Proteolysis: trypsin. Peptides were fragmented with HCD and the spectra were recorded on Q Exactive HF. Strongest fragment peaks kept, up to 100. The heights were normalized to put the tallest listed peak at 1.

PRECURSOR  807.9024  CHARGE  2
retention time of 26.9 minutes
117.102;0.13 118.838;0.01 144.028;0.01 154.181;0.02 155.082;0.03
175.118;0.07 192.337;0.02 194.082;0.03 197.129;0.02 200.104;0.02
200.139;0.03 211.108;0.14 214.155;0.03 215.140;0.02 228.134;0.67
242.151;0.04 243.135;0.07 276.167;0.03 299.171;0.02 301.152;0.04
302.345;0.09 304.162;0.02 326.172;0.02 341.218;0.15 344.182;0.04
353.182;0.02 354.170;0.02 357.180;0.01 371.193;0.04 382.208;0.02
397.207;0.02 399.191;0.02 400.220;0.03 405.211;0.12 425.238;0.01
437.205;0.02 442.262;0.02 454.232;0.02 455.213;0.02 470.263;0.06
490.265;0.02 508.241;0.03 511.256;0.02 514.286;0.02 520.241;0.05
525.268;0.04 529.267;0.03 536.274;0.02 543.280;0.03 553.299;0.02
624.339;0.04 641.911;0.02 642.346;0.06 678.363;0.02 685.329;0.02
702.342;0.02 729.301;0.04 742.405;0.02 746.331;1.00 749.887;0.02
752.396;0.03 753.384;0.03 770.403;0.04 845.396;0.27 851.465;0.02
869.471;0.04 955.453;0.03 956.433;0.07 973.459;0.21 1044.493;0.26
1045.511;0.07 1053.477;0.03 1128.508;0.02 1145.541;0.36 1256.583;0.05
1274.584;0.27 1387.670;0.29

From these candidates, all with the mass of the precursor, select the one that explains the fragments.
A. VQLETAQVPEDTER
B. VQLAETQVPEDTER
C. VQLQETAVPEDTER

Best fit: A
Count the b and y ions that match: 17 for A, 14 for B and 12 for C.

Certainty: 0.99
Annotated peaks:
175.118 → y1
304.162 → y2
405.211 → y3
520.241 → y4
746.331 → y6
845.396 → y7
973.459 → y8
1044.493 → y9
1145.541 → y10
1274.584 → y11
1387.670 → y12
228.134 → b2
341.218 → b3
470.263 → b4
642.346 → b6
770.403 → b7
869.471 → b8
729.301 → y6-NH3
955.453 → y8-H2O
956.433 → y8-NH3
1128.508 → y10-NH3
1256.583 → y11-H2O
685.329 → y12-H2O^2+
211.108 → b2-NH3
553.299 → b5-H2O
624.339 → b6-H2O
752.396 → b7-H2O
753.384 → b7-NH3
851.465 → b8-H2O
200.139 → a2
442.262 → a4
742.405 → a7
197.129 → int(VP)
200.104 → int(AQ)
214.155 → int(QL-CO)
215.140 → int(LE-CO)
242.151 → int(QL)
243.135 → int(LE)
299.171 → int(AQV)
301.152 → int(TAQ)
326.172 → int(VPE)
344.182 → int(LET)
353.182 → int(QLE-H2O)
371.193 → int(QLE)
400.220 → int(TAQV)
454.232 → int(QVPE)